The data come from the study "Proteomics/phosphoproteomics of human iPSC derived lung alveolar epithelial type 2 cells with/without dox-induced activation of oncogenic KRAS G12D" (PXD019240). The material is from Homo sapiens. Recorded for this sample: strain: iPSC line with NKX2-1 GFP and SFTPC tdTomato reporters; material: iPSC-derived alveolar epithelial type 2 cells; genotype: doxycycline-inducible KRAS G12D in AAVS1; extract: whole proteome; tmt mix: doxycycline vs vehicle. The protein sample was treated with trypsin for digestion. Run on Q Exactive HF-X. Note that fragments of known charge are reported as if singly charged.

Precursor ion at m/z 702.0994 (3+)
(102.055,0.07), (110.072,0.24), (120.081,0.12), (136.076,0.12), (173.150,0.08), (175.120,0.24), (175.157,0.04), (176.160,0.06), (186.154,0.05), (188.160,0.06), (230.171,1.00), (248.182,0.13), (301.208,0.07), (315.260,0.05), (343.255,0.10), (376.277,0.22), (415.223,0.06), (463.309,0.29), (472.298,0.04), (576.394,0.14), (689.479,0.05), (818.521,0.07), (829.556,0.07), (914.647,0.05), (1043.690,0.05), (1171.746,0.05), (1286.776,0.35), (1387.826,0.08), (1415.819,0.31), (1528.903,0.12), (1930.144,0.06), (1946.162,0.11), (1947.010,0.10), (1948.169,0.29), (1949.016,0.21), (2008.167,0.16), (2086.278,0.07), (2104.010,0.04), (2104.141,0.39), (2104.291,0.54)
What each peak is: immonium E 102.055, cleaved tag 230.171, a1+ 315.260, b1+ 343.255, y1+ 376.277, y2+ 463.309, b2+ 472.298, y3+ 576.394, y4+ 689.479, y5+ 818.521, b3+ 829.556, b5+ 1043.690, b6+ 1171.746, b7+ 1286.776, a8+ 1387.826, b8+ 1415.819, b9+ 1528.903, p+ 2104.291
Peptide call: [+229.1629]-LEK[+229.1629]LTQDEIISK[+229.1629] (prob. 99%)
Calculated mass: 2103.2760 Da
Matched intensity: 57%
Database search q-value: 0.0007
Protein match: Kinesin light chain 1 (KLC1, Q07866)
Protein positions: 16-27
Organism: Homo sapiens
Precursor neutral mass: 2103.276 Da